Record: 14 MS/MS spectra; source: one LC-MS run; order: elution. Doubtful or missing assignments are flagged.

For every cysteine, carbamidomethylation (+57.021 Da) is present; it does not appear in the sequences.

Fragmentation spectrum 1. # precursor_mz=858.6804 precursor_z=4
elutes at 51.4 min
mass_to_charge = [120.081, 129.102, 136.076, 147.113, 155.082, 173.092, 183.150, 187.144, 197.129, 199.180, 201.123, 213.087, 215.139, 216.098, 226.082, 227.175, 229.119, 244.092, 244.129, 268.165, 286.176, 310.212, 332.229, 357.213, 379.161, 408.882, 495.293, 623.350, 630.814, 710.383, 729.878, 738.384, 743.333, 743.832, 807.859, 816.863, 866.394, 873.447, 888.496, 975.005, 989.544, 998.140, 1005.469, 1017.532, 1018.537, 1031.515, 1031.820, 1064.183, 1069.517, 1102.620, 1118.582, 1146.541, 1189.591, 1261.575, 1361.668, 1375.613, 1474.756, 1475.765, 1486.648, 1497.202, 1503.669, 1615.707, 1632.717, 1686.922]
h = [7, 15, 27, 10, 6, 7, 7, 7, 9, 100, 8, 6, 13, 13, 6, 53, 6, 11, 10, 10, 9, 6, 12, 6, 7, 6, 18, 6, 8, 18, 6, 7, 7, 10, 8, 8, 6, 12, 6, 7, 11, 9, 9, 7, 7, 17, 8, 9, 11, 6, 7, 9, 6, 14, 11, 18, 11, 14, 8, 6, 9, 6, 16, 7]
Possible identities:
* LLLTAALFRTDIENEVEQNDDGTYSQYGKK: 0.90
Mods: none | Calculated monoisotopic mass: 3430.6892 Da | Share of listed intensity explained: 74% | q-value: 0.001
Fragment annotation: {"immonium F": 120.081, "y1-18": 129.102, "immonium Y": 136.076, "y1": 147.113, "internal TA-18": 155.082, "internal TA": 173.092, "internal LT-28": 187.144, "internal LT-18": 197.129, "a2": 199.180, "internal DI-28": 201.123, "internal LT": 215.139, "internal SQ": 216.098, "internal EN-18": 226.082, "b2": 227.175, "internal DI": 229.119, "internal EN": 244.092, "internal TAA": 244.129, "internal LTA-18": 268.165, "internal LTA": 286.176, "y3": 332.229, "internal LTAA": 357.213, "internal YSQ": 379.161, "y4": 495.293, "y5": 623.350, "y6": 710.383, "y13-18(2+)": 743.333, "y13-17(2+)": 743.832, "y14-18(2+)": 807.859, "y14(2+)": 816.863, "y15(2+)": 866.394, "y7": 873.447, "y9": 1031.515, "y10": 1146.541, "y11": 1261.575, "b24(2+)": 1361.668, "y12": 1375.613, "y13-17": 1486.648, "y13": 1503.669, "y14": 1632.717}

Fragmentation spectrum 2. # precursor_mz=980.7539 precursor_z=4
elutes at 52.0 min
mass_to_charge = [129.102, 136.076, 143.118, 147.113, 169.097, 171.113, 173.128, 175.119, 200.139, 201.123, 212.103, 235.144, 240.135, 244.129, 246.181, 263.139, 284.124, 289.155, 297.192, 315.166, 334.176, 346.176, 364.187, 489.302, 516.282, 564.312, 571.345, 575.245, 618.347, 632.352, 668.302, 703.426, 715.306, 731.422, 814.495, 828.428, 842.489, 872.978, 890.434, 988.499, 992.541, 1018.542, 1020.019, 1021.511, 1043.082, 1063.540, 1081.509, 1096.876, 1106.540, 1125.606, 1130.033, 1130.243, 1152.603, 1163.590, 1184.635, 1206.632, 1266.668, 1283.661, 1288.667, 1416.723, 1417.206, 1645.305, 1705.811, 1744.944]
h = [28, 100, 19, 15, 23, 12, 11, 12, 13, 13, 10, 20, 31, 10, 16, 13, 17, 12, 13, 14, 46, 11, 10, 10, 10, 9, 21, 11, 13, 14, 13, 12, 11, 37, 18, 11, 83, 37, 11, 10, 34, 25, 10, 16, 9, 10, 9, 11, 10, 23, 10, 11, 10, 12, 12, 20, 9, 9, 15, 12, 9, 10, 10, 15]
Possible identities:
* GIYVTVNITEGDQYKLSGVEVSGNLAGHSAEIEQLTK: 0.90
Mods: none | Calculated monoisotopic mass: 3918.9851 Da | Share of listed intensity explained: 31% | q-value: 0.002
Fragment annotation: {"y1-18": 129.102, "immonium Y": 136.076, "a2": 143.118, "y1": 147.113, "b2": 171.113, "internal SGV": 244.129, "internal TVN": 315.166, "b3": 334.176, "internal YVT-18": 346.176, "internal YVT": 364.187, "y4": 489.302, "b5-18": 516.282, "y5": 618.347, "y9": 1018.542, "y20(2+)": 1020.019, "y21(2+)": 1063.540, "y12": 1283.661}

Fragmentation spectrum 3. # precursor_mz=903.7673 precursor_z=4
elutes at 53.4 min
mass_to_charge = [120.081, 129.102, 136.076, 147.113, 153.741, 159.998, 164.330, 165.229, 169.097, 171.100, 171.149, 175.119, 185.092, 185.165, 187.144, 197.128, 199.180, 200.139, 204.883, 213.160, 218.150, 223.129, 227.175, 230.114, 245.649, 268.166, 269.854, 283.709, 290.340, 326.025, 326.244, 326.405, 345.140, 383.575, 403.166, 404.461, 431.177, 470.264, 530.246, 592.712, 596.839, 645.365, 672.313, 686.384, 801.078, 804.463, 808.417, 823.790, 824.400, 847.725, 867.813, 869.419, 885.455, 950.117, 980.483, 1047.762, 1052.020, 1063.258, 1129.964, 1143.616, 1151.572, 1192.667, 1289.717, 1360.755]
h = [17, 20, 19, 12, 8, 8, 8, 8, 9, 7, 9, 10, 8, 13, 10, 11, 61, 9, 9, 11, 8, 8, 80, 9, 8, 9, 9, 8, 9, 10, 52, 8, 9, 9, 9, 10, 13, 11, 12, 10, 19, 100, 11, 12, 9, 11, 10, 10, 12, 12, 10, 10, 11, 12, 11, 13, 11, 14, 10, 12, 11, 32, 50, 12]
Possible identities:
* IIVVSDEVAADTVRKTLLTQVAPPGVTAHVVDVAK: 0.90
Mods: none | Calculated monoisotopic mass: 3611.0298 Da | Share of listed intensity explained: 55% | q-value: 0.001
Fragment annotation: {"y1-18": 129.102, "y1": 147.113, "internal AP": 169.097, "internal IV-28": 185.165, "a2": 199.180, "y2-18": 200.139, "internal IV": 213.160, "y2": 218.150, "b2": 227.175, "internal TQ": 230.114, "internal VAP": 268.166, "b3": 326.244, "internal VSDE": 431.177, "y9(2+)": 470.264, "y12(2+)": 596.839, "y13(2+)": 645.365, "y31(3+)": 1063.258, "y12": 1192.667, "y13": 1289.717, "y14": 1360.755}

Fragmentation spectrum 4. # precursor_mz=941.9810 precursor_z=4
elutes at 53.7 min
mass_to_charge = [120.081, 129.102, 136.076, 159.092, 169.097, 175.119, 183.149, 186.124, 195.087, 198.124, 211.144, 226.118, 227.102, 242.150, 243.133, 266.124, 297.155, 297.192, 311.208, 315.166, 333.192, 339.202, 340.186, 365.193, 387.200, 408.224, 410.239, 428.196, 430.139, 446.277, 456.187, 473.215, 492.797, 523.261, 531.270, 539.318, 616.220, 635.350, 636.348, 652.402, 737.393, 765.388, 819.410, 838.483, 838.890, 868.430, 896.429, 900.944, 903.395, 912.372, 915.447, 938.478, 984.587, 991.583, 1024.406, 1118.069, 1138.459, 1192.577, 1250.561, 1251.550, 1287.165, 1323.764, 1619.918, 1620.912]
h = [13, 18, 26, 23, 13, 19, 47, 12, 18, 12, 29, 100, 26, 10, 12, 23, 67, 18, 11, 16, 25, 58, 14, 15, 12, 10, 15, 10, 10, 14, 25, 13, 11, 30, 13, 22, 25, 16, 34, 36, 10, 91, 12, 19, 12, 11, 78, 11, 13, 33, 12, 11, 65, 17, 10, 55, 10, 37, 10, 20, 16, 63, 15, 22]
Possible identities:
* GHAVSALEMPQAPLQPGWDCPQAPEIPAKEIIWK: 0.90
Mods: only the fixed ones | Calculated monoisotopic mass: 3763.8855 Da | Share of listed intensity explained: 62% | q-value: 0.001
Fragment annotation: {"y1-18": 129.102, "immonium W": 159.092, "b2": 195.087, "b3": 266.124, "internal PQA": 297.155, "internal PAK": 297.192, "y2": 333.192, "internal PLQ": 339.202, "internal PEI": 340.186, "b4": 365.193, "internal QAPL": 410.239, "internal MPQA": 428.196, "y3": 446.277, "internal PGWD": 456.187, "y8(2+)": 492.797, "b6": 523.261, "internal PAKEI": 539.318, "internal PGWDC": 616.220, "internal PQAPLQ": 635.350, "b7": 636.348, "internal PAKEII": 652.402, "a8": 737.393, "b8": 765.388, "a9": 868.430, "b9": 896.429, "y8": 984.587, "y19(2+)": 1118.069, "b12": 1192.577, "y22(2+)": 1287.165, "y11": 1323.764, "y14": 1619.918, "y14 iso1": 1620.912}

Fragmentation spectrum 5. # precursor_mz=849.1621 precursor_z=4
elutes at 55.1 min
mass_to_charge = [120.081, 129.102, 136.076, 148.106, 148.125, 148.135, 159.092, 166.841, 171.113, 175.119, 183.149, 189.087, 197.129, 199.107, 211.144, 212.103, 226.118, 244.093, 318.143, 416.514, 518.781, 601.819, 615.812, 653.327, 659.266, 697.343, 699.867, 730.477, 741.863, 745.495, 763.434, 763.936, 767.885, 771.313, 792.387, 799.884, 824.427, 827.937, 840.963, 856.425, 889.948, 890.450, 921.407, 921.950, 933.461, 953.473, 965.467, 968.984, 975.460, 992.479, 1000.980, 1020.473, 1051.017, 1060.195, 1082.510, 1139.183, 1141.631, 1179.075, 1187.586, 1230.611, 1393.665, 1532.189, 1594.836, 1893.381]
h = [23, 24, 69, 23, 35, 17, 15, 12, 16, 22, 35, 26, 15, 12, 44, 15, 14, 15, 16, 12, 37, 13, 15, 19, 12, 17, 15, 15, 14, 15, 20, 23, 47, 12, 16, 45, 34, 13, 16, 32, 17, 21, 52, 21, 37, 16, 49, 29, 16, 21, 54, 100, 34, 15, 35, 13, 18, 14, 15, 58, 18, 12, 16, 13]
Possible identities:
* SENAYRAEVPLYASMLTQAM[Oxidation]DYDRIVAGSR: 0.90
Mods: oxidation on M20 | Calculated monoisotopic mass: 3392.6129 Da | Share of listed intensity explained: 64% | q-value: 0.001
Fragment annotation: {"immonium Y": 136.076, "internal VA": 171.113, "y1": 175.119, "internal PL-28": 183.149, "a2": 189.087, "internal VP": 197.129, "internal PL": 211.144, "internal EN": 244.093, "y9(2+)": 518.781, "b11(2+)": 615.812, "b12(2+)": 697.343, "y14-64(2+)": 767.885, "y14(2+)": 799.884, "y15-64(2+)": 824.427, "y15(2+)": 856.425, "y16-64(2+)": 889.948, "y16-64(2+) iso1": 890.450, "b8": 921.407, "y16(2+)": 921.950, "y17-64(2+)": 933.461, "y17(2+)": 965.467, "y18-64(2+)": 968.984, "y18-17(2+)": 992.479, "y18(2+)": 1000.980, "b9": 1020.473, "y19(2+)": 1082.510, "y21-17(2+)": 1179.075, "y21(2+)": 1187.586, "b11": 1230.611, "b12": 1393.665}

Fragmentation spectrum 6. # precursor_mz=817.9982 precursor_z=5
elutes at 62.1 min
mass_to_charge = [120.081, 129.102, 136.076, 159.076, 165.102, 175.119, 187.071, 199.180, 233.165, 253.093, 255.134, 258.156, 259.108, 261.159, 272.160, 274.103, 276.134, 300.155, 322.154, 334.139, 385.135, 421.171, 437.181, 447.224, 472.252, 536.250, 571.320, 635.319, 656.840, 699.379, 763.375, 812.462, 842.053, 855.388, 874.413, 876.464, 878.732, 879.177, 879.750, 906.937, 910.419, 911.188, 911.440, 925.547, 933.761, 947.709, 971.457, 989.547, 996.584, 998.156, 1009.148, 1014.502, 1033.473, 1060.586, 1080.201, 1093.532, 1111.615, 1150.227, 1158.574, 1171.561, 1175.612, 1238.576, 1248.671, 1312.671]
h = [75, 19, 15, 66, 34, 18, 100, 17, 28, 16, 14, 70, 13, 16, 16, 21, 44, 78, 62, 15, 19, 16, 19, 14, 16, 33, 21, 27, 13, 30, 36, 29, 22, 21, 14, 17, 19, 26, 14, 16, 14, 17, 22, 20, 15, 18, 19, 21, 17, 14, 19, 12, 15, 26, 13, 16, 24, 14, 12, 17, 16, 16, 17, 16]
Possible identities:
* DALFQSDAFVNKLEEGHTNEVNSEVHDALLQVVDM[Oxidation]R: 0.90
Mods: oxidation on M35 | Calculated monoisotopic mass: 4084.9436 Da | Share of listed intensity explained: 71% | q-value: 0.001
Fragment annotation: {"immonium F": 120.081, "a2": 159.076, "y1": 175.119, "b2": 187.071, "internal LF-28": 233.165, "internal HD": 253.093, "y2-64": 258.156, "internal LF": 261.159, "a3": 272.160, "internal SDA": 274.103, "internal FQ": 276.134, "b3": 300.155, "y2": 322.154, "internal DAF": 334.139, "internal SDAF": 421.171, "y3": 437.181, "b4": 447.224, "y4-64": 472.252, "y4": 536.250, "y5-64": 571.320, "y5": 635.319, "y11(2+)": 656.840, "y6-64": 699.379, "y6": 763.375, "y7-64": 812.462, "b16-17(2+)": 874.413, "y7": 876.464, "y23(3+)": 879.750, "y8-64": 925.547, "y8": 989.547, "y9-64": 996.584, "y26(3+)": 998.156, "y9": 1060.586, "y28(3+)": 1080.201, "y10-64": 1111.615, "y10-17": 1158.574, "y10": 1175.612, "y11-64": 1248.671, "y11": 1312.671}

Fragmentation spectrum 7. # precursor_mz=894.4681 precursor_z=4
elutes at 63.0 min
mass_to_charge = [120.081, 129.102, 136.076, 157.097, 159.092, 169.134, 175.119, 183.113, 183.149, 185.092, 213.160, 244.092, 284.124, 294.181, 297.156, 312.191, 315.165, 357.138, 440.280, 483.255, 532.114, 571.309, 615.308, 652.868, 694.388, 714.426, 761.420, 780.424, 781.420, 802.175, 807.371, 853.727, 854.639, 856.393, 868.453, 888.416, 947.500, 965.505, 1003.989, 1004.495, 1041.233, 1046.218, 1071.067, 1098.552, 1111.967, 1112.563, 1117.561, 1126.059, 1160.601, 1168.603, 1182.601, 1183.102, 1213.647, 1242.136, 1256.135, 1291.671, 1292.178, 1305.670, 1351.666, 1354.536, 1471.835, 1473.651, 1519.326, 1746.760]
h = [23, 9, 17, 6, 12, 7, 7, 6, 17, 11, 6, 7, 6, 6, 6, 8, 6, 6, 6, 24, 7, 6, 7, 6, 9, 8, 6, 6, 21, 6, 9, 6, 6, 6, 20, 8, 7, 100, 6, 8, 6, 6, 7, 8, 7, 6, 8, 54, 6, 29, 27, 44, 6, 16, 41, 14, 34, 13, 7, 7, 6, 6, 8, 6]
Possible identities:
* EWLNADELREREPNITGLGGIFVPSSGIVSYR: 0.90
Mods: none | Calculated monoisotopic mass: 3573.8216 Da | Share of listed intensity explained: 55% | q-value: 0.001
Fragment annotation: {"immonium F": 120.081, "immonium Y": 136.076, "internal PS-28": 157.097, "immonium W": 159.092, "y1": 175.119, "internal PS": 185.092, "internal IV": 213.160, "y9(2+)": 483.255, "y6": 694.388, "y7": 781.420, "y8": 868.453, "y9-18": 947.500, "y9": 965.505, "b17-17(2+)": 1003.989, "b17-17(2+) iso1": 1004.495, "b20(2+)": 1126.059, "b21(2+)": 1182.601, "b21(2+) iso1": 1183.102, "b22(2+)": 1256.135, "b23(2+)": 1305.670}

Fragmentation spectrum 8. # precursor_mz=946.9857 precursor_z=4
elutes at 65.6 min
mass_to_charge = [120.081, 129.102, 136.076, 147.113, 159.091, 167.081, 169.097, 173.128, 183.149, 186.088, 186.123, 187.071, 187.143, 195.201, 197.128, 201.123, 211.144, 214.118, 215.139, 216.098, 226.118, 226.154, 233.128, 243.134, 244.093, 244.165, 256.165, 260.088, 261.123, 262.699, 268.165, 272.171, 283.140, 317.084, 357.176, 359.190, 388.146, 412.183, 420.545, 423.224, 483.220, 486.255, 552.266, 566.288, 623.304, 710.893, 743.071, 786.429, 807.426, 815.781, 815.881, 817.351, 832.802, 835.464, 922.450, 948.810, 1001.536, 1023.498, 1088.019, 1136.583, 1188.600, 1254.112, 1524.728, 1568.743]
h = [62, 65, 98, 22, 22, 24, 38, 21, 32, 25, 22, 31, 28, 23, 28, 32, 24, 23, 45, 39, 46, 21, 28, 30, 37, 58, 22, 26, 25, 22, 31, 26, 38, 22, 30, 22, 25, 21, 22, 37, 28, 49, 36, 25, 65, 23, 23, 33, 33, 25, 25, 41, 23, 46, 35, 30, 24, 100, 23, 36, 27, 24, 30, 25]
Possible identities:
* LEKDPQLKTQFLEVYPQGFSGENITDAIAEFEK: 0.90
Mods: none | Calculated monoisotopic mass: 3783.8883 Da | Share of listed intensity explained: 41% | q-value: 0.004
Fragment annotation: {"immonium F": 120.081, "y1-18": 129.102, "immonium Y": 136.076, "y1": 147.113, "a2": 215.139, "b2": 243.134, "internal AIA": 256.165, "internal PQG": 283.140, "internal ENI": 357.176, "internal SGEN": 388.146, "y3": 423.224, "b4": 486.255, "y4": 552.266, "y5": 623.304, "y7": 807.426, "b14(2+)": 835.464, "y8": 922.450, "y9": 1023.498, "y10": 1136.583}

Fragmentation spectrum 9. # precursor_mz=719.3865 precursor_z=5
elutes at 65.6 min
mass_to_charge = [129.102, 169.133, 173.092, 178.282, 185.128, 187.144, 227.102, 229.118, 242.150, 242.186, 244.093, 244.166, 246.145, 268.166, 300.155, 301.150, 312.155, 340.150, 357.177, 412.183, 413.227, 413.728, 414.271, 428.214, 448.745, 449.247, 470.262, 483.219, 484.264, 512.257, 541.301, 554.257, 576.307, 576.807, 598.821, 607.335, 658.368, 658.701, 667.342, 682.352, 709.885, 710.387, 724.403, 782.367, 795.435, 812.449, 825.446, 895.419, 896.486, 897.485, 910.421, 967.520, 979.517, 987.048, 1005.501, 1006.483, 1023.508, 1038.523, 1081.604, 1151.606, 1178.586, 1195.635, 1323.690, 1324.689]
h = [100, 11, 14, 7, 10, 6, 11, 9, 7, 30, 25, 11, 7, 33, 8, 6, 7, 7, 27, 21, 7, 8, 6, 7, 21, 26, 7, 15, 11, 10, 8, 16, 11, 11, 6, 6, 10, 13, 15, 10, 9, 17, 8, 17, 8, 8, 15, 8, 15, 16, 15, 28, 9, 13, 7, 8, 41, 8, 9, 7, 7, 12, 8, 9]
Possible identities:
* AIDDHTLEVTLSEPVPYFYKLLVHPSTSPVPK: 0.60
Fragment annotation: {"y1-18": 129.102, "b2": 185.128, "y2": 244.166, "b3": 300.155, "y17(3+)": 658.368, "y17(3+) iso1": 658.701, "y8": 812.449, "b8": 895.419, "y17(2+)": 987.048, "b18-18(2+)": 1005.501}

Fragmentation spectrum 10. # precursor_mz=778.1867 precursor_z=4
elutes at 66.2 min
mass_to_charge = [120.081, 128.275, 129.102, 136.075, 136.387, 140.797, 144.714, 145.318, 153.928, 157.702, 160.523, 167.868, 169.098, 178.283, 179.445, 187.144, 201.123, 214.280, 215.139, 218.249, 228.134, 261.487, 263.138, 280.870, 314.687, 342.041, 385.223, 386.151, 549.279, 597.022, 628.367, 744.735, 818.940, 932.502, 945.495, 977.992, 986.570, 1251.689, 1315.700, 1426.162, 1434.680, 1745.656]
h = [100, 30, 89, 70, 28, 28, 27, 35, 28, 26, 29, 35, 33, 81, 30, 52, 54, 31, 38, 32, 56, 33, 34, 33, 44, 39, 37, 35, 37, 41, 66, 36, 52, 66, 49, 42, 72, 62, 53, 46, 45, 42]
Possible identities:
* ITLKQPFSAFINILAHPATAM[Oxidation]ISPAALEK: 0.60
Fragment annotation: {"immonium F": 120.081, "y1-18": 129.102, "a2": 187.144, "b2": 215.139, "y6(2+)": 314.687, "y6": 628.367, "y16(2+)": 818.940, "y18(2+)": 932.502, "b9": 986.570, "y13-64": 1251.689, "y13": 1315.700}

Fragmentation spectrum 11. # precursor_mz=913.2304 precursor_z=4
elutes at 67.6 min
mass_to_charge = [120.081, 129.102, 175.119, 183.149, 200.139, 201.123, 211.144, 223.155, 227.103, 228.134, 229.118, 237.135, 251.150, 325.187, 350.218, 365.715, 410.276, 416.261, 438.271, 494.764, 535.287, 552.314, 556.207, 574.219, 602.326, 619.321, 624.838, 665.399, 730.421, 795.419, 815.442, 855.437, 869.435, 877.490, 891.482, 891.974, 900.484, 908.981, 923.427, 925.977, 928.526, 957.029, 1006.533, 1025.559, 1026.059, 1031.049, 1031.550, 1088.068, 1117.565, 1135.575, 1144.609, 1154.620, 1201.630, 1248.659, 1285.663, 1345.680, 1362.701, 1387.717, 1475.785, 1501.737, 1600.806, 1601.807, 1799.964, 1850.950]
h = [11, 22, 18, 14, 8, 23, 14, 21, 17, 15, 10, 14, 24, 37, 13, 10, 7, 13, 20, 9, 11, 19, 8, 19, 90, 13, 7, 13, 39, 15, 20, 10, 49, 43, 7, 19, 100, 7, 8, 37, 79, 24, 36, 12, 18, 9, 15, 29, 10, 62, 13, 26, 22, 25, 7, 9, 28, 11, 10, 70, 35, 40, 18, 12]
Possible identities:
* DLFSRPVLPEMTDVHLPLNLNIEEFKGEQLR: 0.99
Mods: none | Calculated monoisotopic mass: 3648.8974 Da | Share of listed intensity explained: 93% | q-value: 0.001
Fragment annotation: {"immonium F": 120.081, "y1": 175.119, "internal LP-28": 183.149, "internal LN-28": 200.139, "a2": 201.123, "internal LP": 211.144, "internal HL-28": 223.155, "internal PE": 227.103, "internal LN": 228.134, "b2": 229.118, "internal VH": 237.135, "internal HL": 251.150, "internal PLN": 325.187, "internal VHL": 350.218, "y6(2+)": 365.715, "y3": 416.261, "internal LPLN": 438.271, "y8-18(2+)": 494.764, "internal PLNLN": 552.314, "internal PEMTD": 574.219, "y5": 602.326, "b5": 619.321, "y10(2+)": 624.838, "internal PLNLNI": 665.399, "y6": 730.421, "y13(2+)": 795.419, "b7": 815.442, "b15(2+)": 869.435, "y7": 877.490, "y15-18(2+)": 891.482, "y15-17(2+)": 891.974, "y15(2+)": 900.484, "precursor-17(4+)": 908.981, "b16(2+)": 925.977, "b8": 928.526, "y16(2+)": 957.029, "y8": 1006.533, "b18(2+)": 1031.049, "b18(2+) iso1": 1031.550, "b19(2+)": 1088.068, "y9-18": 1117.565, "y9": 1135.575, "b20(2+)": 1144.609, "b10": 1154.620, "b21(2+)": 1201.630, "y10": 1248.659, "b11": 1285.663, "y11-17": 1345.680, "y11": 1362.701, "y12": 1475.785, "b13": 1501.737, "b14": 1600.806, "b14 iso1": 1601.807, "y15": 1799.964, "b16": 1850.950}

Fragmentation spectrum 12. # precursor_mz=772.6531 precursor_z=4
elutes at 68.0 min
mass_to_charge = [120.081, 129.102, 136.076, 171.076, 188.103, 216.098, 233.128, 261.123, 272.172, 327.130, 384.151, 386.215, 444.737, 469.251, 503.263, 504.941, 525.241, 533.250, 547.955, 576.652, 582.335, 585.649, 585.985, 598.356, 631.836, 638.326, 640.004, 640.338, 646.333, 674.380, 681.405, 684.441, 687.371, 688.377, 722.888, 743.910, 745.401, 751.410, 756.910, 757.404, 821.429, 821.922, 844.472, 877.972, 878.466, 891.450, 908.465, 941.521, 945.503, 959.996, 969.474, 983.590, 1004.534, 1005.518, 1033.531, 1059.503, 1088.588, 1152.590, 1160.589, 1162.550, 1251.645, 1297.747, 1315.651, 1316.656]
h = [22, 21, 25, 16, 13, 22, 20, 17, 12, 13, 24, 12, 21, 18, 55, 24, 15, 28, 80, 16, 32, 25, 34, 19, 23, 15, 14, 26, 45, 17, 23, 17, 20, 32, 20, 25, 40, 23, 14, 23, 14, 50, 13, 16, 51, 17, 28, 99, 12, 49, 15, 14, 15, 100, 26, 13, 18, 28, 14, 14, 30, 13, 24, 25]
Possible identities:
* QSAGGAAIIHFLGGIHEIYFPYVLM[Oxidation]NPR: 0.90
Mods: oxidation on M25 | Calculated monoisotopic mass: 3086.5800 Da | Share of listed intensity explained: 70% | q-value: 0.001
Fragment annotation: {"immonium F": 120.081, "immonium Y": 136.076, "a2": 188.103, "b2": 216.098, "internal PY-28": 233.128, "internal PY": 261.123, "y2": 272.172, "b4-17": 327.130, "b5-17": 384.151, "y3": 386.215, "b10-18(2+)": 444.737, "y4-64": 469.251, "y8(2+)": 503.263, "b7-18": 525.241, "y4": 533.250, "y5-64": 582.335, "b14-18(2+)": 631.836, "b8-18": 638.326, "y5": 646.333, "y6-64": 681.405, "b15-18(2+)": 688.377, "y6": 745.401, "b9-18": 751.410, "b16-18(2+)": 756.910, "b16-17(2+)": 757.404, "b17-18(2+)": 821.429, "b17-17(2+)": 821.922, "y7-64": 844.472, "b18-18(2+)": 877.972, "b18-17(2+)": 878.466, "y7": 908.465, "y8-64": 941.521, "b19-17(2+)": 959.996, "y8": 1005.518, "b20-17(2+)": 1033.531, "y9-64": 1088.588, "y9": 1152.590, "y10-64": 1251.645, "y10": 1315.651, "y10 iso1": 1316.656}

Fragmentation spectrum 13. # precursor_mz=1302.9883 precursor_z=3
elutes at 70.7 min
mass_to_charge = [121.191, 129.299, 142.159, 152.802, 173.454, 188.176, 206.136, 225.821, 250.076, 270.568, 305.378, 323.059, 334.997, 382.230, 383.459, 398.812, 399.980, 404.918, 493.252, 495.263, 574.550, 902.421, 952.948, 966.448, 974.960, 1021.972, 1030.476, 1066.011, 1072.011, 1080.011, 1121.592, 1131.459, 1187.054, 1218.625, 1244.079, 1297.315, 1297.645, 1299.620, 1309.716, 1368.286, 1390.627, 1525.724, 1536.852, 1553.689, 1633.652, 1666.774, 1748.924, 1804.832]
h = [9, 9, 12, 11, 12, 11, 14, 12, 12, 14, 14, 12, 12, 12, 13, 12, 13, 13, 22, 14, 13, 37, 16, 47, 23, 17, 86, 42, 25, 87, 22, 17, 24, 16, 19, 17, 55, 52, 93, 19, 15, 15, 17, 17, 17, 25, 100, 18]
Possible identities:
* NNDEATAIREFEYIHQQVPDNIPLTLYLAEAYR: 0.90
Mods: none | Calculated monoisotopic mass: 3905.9224 Da | Share of listed intensity explained: 57% | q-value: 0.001
Fragment annotation: {"internal HQQV": 493.252, "b15(2+)": 902.421, "b16(2+)": 966.448, "b17-17(2+)": 1021.972, "b17(2+)": 1030.476, "b18(2+)": 1080.011, "precursor-17(3+)": 1297.315, "precursor-17(3+) iso1": 1297.645, "b22(2+)": 1299.620, "y11": 1309.716, "b12": 1390.627, "y13": 1536.852, "b13": 1553.689, "b14": 1666.774, "y15": 1748.924}

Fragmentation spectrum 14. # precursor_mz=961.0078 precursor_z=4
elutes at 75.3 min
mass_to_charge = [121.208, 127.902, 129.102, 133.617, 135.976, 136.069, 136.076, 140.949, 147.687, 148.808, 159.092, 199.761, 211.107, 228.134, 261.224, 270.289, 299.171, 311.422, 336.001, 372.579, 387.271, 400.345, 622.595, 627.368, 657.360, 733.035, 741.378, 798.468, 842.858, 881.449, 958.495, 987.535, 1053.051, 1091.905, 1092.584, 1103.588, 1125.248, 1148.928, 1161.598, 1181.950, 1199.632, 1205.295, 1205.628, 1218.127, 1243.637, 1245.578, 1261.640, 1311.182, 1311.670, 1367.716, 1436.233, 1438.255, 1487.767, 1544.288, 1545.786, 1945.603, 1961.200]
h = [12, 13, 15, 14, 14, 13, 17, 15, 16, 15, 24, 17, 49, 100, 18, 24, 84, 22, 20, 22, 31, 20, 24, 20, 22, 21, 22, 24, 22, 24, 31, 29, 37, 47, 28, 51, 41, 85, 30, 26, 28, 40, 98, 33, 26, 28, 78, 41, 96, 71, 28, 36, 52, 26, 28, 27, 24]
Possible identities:
* VQAVATAIDTHLVSNDFSVLRPQITELMMSADIVR: 0.90
Mods: none | Calculated monoisotopic mass: 3839.9914 Da | Share of listed intensity explained: 36% | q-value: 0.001
Fragment annotation: {"b2-17": 211.107, "b2": 228.134, "b3": 299.171, "y3": 387.271, "y19(2+)": 1103.588, "y33(3+)": 1205.295, "y33(3+) iso1": 1205.628, "y21(2+)": 1218.127, "y22(2+)": 1261.640, "y23(2+)": 1311.182, "y24(2+)": 1367.716, "y27(2+)": 1544.288}

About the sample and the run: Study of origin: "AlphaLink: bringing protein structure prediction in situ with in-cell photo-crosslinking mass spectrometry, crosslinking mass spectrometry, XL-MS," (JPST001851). The biological material was derived from Escherichia coli. Escherichia coli K12 cells were grown with the photo-reactive amino acid photo-leucine and UV crosslinked in vivo; the membrane fraction was digested and crosslinked peptides enriched by strong cation exchange and size-exclusion chromatography. The crosslinks serve as distance restraints for AlphaLink, a modified AlphaFold2 that integrates experimental contacts into structure prediction. Proteolytic enzyme: trypsin. MS instrument: Orbitrap Fusion Lumos.